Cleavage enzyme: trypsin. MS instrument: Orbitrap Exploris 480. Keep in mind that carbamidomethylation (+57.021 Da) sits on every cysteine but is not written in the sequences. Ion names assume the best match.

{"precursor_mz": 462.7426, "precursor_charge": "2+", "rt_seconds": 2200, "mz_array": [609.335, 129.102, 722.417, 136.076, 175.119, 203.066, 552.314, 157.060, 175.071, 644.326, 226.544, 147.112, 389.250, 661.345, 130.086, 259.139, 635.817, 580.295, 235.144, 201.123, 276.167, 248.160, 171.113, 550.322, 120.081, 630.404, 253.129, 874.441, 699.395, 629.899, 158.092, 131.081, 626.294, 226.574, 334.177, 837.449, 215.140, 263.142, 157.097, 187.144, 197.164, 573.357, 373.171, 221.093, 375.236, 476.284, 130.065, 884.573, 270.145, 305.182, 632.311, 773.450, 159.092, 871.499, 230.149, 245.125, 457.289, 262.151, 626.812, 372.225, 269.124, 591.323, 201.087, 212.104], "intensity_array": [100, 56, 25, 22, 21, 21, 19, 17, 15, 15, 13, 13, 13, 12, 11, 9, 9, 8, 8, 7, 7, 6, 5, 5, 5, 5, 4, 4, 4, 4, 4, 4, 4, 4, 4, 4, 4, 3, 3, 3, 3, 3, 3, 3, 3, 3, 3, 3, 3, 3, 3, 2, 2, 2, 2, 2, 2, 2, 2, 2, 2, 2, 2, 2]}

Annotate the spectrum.
y1 = 175.119, y2 = 276.167, y3 = 389.250, y4 = 552.314, y5 = 609.335, y6 = 722.417, y7 = 837.449, b2 = 203.066, b4 = 373.171, y1-17 = 158.092, y2-17 = 259.139, y3-17 = 372.225, y5-18 = 591.323, a2 = 175.071, int. IG = 171.113, int. IT-28 = 187.144, int. IT = 215.140, int. GY = 221.093, int. IGY = 334.177, immonium Y = 136.076

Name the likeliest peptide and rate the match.
  SDIGYITR (99%)

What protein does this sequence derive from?
Cellobiose phosphorylase (Ferpe_0816, H9UBN9), residues 611 to 618.